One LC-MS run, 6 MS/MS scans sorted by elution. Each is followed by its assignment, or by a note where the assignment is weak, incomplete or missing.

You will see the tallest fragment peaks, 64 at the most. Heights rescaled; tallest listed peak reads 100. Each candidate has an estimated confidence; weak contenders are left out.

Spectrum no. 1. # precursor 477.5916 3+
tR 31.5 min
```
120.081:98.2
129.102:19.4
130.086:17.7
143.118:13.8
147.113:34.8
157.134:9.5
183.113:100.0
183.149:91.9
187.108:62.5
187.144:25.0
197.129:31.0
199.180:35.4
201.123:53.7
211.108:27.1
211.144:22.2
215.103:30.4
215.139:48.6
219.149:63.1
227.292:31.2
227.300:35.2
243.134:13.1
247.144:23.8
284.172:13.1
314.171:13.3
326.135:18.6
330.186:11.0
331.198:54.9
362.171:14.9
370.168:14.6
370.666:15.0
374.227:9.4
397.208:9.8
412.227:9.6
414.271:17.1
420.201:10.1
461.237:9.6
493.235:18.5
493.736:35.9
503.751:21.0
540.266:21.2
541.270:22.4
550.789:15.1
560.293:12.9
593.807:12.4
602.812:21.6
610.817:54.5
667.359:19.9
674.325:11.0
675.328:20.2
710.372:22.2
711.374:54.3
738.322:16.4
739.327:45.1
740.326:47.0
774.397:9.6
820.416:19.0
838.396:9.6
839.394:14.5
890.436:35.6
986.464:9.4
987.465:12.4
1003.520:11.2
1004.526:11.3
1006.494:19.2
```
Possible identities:
1. PITIFQERDPSK: 98%
Modified residues: none | Chemical formula: C64H103N17O20 | Calculated mass: 1429.7565 Da | Explained intensity: 30%
Fragment assignments:
```
120.081:98.2 F immonium
129.102:19.4 y1-H2O
130.086:17.7 y1-NH3
143.118:13.8 ?
147.113:34.8 y1
157.134:9.5 ?
183.113:100.0 ?
183.149:91.9 a2
187.108:62.5 ?
187.144:25.0 ?
197.129:31.0 ?
199.180:35.4 ?
201.123:53.7 ?
211.108:27.1 ?
211.144:22.2 b2
215.103:30.4 y4-NH3++
215.139:48.6 ?
219.149:63.1 ?
227.292:31.2 ?
227.300:35.2 ?
243.134:13.1 ?
247.144:23.8 ?
284.172:13.1 ?
314.171:13.3 y3-NH3
326.135:18.6 ?
330.186:11.0 ?
331.198:54.9 y3
362.171:14.9 ?
370.168:14.6 ?
370.666:15.0 ?
374.227:9.4 ?
397.208:9.8 ?
412.227:9.6 ?
414.271:17.1 ?
420.201:10.1 ?
461.237:9.6 ?
493.235:18.5 ?
493.736:35.9 ?
503.751:21.0 y8++
540.266:21.2 ?
541.270:22.4 ?
550.789:15.1 b9++
560.293:12.9 y9++
593.807:12.4 ?
602.812:21.6 ?
610.817:54.5 y10++
667.359:19.9 y11++
674.325:11.0 ?
675.328:20.2 ?
710.372:22.2 ?
711.374:54.3 ?
738.322:16.4 ?
739.327:45.1 ?
740.326:47.0 ?
774.397:9.6 ?
820.416:19.0 ?
838.396:9.6 ?
839.394:14.5 ?
890.436:35.6 ?
986.464:9.4 ?
987.465:12.4 ?
1003.520:11.2 ?
1004.526:11.3 ?
1006.494:19.2 y8
```

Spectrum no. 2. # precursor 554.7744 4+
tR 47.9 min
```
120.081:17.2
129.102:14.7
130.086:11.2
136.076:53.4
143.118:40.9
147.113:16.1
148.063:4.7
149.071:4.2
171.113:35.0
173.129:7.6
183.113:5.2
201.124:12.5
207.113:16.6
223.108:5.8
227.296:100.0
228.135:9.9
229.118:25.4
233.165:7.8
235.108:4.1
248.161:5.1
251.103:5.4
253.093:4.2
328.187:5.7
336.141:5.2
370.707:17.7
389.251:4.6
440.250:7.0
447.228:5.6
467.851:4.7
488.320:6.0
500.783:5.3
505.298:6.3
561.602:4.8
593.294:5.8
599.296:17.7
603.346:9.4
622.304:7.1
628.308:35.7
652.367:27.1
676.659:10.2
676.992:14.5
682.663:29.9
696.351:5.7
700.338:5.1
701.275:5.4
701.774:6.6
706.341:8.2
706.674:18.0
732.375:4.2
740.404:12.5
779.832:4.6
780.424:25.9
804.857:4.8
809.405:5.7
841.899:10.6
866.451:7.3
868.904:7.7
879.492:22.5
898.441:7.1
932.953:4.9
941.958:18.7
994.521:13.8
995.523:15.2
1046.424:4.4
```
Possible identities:
1. VAYSLN[Ammonia-loss]GHEFDFIHDVNKK: 70%
Fragment assignments:
```
120.081:17.2 F immonium
129.102:14.7 y1-H2O
130.086:11.2 y1-NH3
136.076:53.4 Y immonium
143.118:40.9 a2
147.113:16.1 y1
148.063:4.7 ?
149.071:4.2 ?
171.113:35.0 b2
173.129:7.6 int(SL-CO)
183.113:5.2 int(SL-H2O)
201.124:12.5 int(SL)
207.113:16.6 int(AY-CO)
223.108:5.8 int(YS-CO)
227.296:100.0 ?
228.135:9.9 ?
229.118:25.4 ?
233.165:7.8 ?
235.108:4.1 int(AY)
248.161:5.1 ?
251.103:5.4 int(YS)
253.093:4.2 int(HD)
328.187:5.7 ?
336.141:5.2 ?
370.707:17.7 y6++
389.251:4.6 y3
440.250:7.0 ?
447.228:5.6 ?
467.851:4.7 ?
488.320:6.0 y4
500.783:5.3 y8++
505.298:6.3 ?
561.602:4.8 y14+++
593.294:5.8 ?
599.296:17.7 y15+++
603.346:9.4 y5
622.304:7.1 ?
628.308:35.7 y16+++
652.367:27.1 ?
676.659:10.2 ?
676.992:14.5 ?
682.663:29.9 y17+++
696.351:5.7 y11++
700.338:5.1 ?
701.275:5.4 ?
701.774:6.6 ?
706.341:8.2 y18+++
706.674:18.0 y18+++ 13C
732.375:4.2 ?
740.404:12.5 y6
779.832:4.6 ?
780.424:25.9 ?
804.857:4.8 ?
809.405:5.7 ?
841.899:10.6 y14++
866.451:7.3 ?
868.904:7.7 ?
879.492:22.5 ?
898.441:7.1 y15++
932.953:4.9 y16-H2O++
941.958:18.7 y16++
994.521:13.8 ?
995.523:15.2 ?
1046.424:4.4 ?
```

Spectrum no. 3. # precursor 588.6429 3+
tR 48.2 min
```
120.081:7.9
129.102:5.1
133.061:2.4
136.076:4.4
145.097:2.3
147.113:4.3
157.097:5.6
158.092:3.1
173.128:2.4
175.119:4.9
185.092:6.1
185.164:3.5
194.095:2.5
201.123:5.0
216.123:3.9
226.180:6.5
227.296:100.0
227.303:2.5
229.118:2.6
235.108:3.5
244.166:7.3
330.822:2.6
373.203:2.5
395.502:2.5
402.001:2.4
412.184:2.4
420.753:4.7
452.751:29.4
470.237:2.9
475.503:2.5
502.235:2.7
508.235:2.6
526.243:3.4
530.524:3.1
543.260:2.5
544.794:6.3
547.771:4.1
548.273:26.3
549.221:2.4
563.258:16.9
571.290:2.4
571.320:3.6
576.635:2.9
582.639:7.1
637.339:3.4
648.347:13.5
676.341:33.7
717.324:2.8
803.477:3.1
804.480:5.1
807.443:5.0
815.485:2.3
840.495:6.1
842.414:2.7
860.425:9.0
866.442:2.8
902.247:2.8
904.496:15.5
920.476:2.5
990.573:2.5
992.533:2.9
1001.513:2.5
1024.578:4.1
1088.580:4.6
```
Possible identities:
1. YRDQIPSPGLM[Oxidation]VFPK: 98%
Modified residues: oxidation on M11 | Chemical formula: C81H126N20O22S | Calculated mass: 1762.9076 Da | Explained intensity: 43%
Fragment assignments:
```
120.081:7.9 F immonium
129.102:5.1 y1-H2O
133.061:2.4 ?
136.076:4.4 Y immonium
145.097:2.3 ?
147.113:4.3 y1
157.097:5.6 ?
158.092:3.1 ?
173.128:2.4 ?
175.119:4.9 ?
185.092:6.1 ?
185.164:3.5 ?
194.095:2.5 ?
201.123:5.0 ?
216.123:3.9 ?
226.180:6.5 ?
227.296:100.0 ?
227.303:2.5 ?
229.118:2.6 ?
235.108:3.5 ?
244.166:7.3 y2
330.822:2.6 ?
373.203:2.5 ?
395.502:2.5 ?
402.001:2.4 ?
412.184:2.4 ?
420.753:4.7 y8-CH4SO++
452.751:29.4 y8++
470.237:2.9 b8-H2O++
475.503:2.5 ?
502.235:2.7 ?
508.235:2.6 ?
526.243:3.4 ?
530.524:3.1 ?
543.260:2.5 ?
544.794:6.3 y10++
547.771:4.1 ?
548.273:26.3 ?
549.221:2.4 ?
563.258:16.9 b4
571.290:2.4 ?
571.320:3.6 ?
576.635:2.9 ?
582.639:7.1 p-H2O+++
637.339:3.4 y5
648.347:13.5 a5
676.341:33.7 b5
717.324:2.8 ?
803.477:3.1 ?
804.480:5.1 ?
807.443:5.0 y7
815.485:2.3 ?
840.495:6.1 y8-CH4SO
842.414:2.7 b7-H2O
860.425:9.0 b7
866.442:2.8 ?
902.247:2.8 ?
904.496:15.5 y8
920.476:2.5 ?
990.573:2.5 ?
992.533:2.9 ?
1001.513:2.5 ?
1024.578:4.1 y10-CH4SO
1088.580:4.6 y10
```

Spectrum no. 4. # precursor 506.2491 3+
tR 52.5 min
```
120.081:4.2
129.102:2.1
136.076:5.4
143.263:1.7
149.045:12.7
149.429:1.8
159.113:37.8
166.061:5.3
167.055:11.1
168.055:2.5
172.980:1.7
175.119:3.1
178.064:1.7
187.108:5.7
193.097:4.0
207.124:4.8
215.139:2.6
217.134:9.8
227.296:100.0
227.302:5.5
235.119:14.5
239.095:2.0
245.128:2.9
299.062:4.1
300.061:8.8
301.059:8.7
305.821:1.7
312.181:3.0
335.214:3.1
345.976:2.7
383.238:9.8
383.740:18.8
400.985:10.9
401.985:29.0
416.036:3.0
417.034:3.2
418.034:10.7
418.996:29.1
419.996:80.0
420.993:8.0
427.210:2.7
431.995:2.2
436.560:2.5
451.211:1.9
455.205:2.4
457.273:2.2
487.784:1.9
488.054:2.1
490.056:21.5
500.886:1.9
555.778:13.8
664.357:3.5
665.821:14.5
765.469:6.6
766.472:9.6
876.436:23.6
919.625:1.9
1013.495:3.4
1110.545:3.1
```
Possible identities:
1. SVGYPHPDW[Trp->Kynurenin]IWR: 35%
2. SVGYPHPDWIW[Trp->Kynurenin]R: 35%
Same sequence; the site is what is uncertain.
Fragment assignments under the best match:
```
120.081:4.2 ?
129.102:2.1 ?
136.076:5.4 Y immonium
143.263:1.7 ?
149.045:12.7 ?
149.429:1.8 ?
159.113:37.8 a2
166.061:5.3 ?
167.055:11.1 ?
168.055:2.5 ?
172.980:1.7 ?
175.119:3.1 y1
178.064:1.7 ?
187.108:5.7 b2
193.097:4.0 ?
207.124:4.8 ?
215.139:2.6 ?
217.134:9.8 ?
227.296:100.0 ?
227.302:5.5 ?
235.119:14.5 ?
239.095:2.0 ?
245.128:2.9 ?
299.062:4.1 ?
300.061:8.8 ?
301.059:8.7 ?
305.821:1.7 ?
312.181:3.0 ?
335.214:3.1 ?
345.976:2.7 ?
383.238:9.8 ?
383.740:18.8 ?
400.985:10.9 ?
401.985:29.0 ?
416.036:3.0 ?
417.034:3.2 ?
418.034:10.7 ?
418.996:29.1 ?
419.996:80.0 ?
420.993:8.0 ?
427.210:2.7 ?
431.995:2.2 ?
436.560:2.5 ?
451.211:1.9 ?
455.205:2.4 ?
457.273:2.2 ?
487.784:1.9 ?
488.054:2.1 ?
490.056:21.5 ?
500.886:1.9 ?
555.778:13.8 y8++
664.357:3.5 y4
665.821:14.5 y10++
765.469:6.6 ?
766.472:9.6 ?
876.436:23.6 y6
919.625:1.9 ?
1013.495:3.4 y7
1110.545:3.1 y8
```

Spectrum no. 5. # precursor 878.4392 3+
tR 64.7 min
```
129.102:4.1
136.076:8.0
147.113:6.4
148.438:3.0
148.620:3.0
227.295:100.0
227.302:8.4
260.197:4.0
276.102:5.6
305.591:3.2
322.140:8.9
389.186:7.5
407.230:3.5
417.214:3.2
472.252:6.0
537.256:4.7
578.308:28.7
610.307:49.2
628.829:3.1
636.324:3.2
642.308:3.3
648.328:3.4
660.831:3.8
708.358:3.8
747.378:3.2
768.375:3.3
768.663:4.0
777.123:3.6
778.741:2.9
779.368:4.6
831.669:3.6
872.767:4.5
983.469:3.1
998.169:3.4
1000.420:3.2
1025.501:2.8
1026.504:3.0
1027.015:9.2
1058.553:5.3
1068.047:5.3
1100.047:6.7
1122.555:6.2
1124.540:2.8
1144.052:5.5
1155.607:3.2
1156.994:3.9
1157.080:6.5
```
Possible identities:
1. YGTLFTM[Oxidation]DRVLTPPMGTVM[Dioxidation]DVLK: 25%
2. YGTLFTM[Oxidation]DRVLTPPM[Dioxidation]GTVMDVLK: 15%
Same sequence; the site is what is uncertain.
Fragment assignments under the best match:
```
129.102:4.1 y1-H2O
136.076:8.0 Y immonium
147.113:6.4 y1
148.438:3.0 ?
148.620:3.0 ?
227.295:100.0 ?
227.302:8.4 ?
260.197:4.0 y2
276.102:5.6 ?
305.591:3.2 ?
322.140:8.9 b3
389.186:7.5 int(MGTV)
407.230:3.5 ?
417.214:3.2 b4-H2O
472.252:6.0 ?
537.256:4.7 ?
578.308:28.7 ?
610.307:49.2 y11++
628.829:3.1 ?
636.324:3.2 ?
642.308:3.3 ?
648.328:3.4 b11-H2O++
660.831:3.8 y12++
708.358:3.8 ?
747.378:3.2 b13-H2O++
768.375:3.3 ?
768.663:4.0 ?
777.123:3.6 ?
778.741:2.9 ?
779.368:4.6 ?
831.669:3.6 ?
872.767:4.5 p-NH3+++
983.469:3.1 ?
998.169:3.4 ?
1000.420:3.2 ?
1025.501:2.8 y9
1026.504:3.0 y18++
1027.015:9.2 ?
1058.553:5.3 ?
1068.047:5.3 y19-CH4SO++
1100.047:6.7 y19++
1122.555:6.2 y10
1124.540:2.8 ?
1144.052:5.5 ?
1155.607:3.2 ?
1156.994:3.9 ?
1157.080:6.5 ?
```

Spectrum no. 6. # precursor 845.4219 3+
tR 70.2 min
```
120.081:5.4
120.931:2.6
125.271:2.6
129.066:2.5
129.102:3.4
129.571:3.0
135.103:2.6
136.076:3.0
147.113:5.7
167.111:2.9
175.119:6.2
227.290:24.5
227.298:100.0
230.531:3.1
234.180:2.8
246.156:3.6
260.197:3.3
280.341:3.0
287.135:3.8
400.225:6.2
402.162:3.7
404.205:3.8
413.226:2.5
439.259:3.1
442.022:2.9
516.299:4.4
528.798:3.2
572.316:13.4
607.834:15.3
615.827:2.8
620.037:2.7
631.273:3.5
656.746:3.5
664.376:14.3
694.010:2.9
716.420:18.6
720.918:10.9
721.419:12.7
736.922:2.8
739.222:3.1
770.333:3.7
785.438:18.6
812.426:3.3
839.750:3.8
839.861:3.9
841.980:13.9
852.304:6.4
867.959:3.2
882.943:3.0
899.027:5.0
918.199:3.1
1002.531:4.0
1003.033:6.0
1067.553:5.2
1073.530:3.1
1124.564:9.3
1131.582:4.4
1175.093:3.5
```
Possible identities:
1. GAGTDEGC[Trioxidation]LIEILASRTPEEIRR: 85%
Modified residues: trioxidation on C8 | Chemical formula: C103H176N32O40S | Calculated mass: 2533.2442 Da | Explained intensity: 38%
Fragment assignments:
```
120.081:5.4 ?
120.931:2.6 ?
125.271:2.6 ?
129.066:2.5 b2
129.102:3.4 ?
129.571:3.0 ?
135.103:2.6 ?
136.076:3.0 ?
147.113:5.7 ?
167.111:2.9 ?
175.119:6.2 y1
227.290:24.5 ?
227.298:100.0 ?
230.531:3.1 ?
234.180:2.8 ?
246.156:3.6 ?
260.197:3.3 ?
280.341:3.0 ?
287.135:3.8 b4
400.225:6.2 y6++
402.162:3.7 b5
404.205:3.8 ?
413.226:2.5 ?
439.259:3.1 ?
442.022:2.9 ?
516.299:4.4 ?
528.798:3.2 y8++
572.316:13.4 y9++
607.834:15.3 y10++
615.827:2.8 ?
620.037:2.7 ?
631.273:3.5 ?
656.746:3.5 ?
664.376:14.3 y11++
694.010:2.9 ?
716.420:18.6 ?
720.918:10.9 y12++
721.419:12.7 y12++ 13C
736.922:2.8 ?
739.222:3.1 b8
770.333:3.7 ?
785.438:18.6 y13++
812.426:3.3 ?
839.750:3.8 p-NH3+++
839.861:3.9 ?
841.980:13.9 y14++
852.304:6.4 b9
867.959:3.2 ?
882.943:3.0 ?
899.027:5.0 ?
918.199:3.1 ?
1002.531:4.0 y17++
1003.033:6.0 y17++ 13C
1067.553:5.2 ?
1073.530:3.1 ?
1124.564:9.3 y19++
1131.582:4.4 ?
1175.093:3.5 y20++
```

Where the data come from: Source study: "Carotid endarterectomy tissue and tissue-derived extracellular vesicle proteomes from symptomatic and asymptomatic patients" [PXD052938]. Biological source: Homo sapiens. Proteins were digested with trypsin. Mass spectrometer Orbitrap Exploris 480, fragmentation HCD.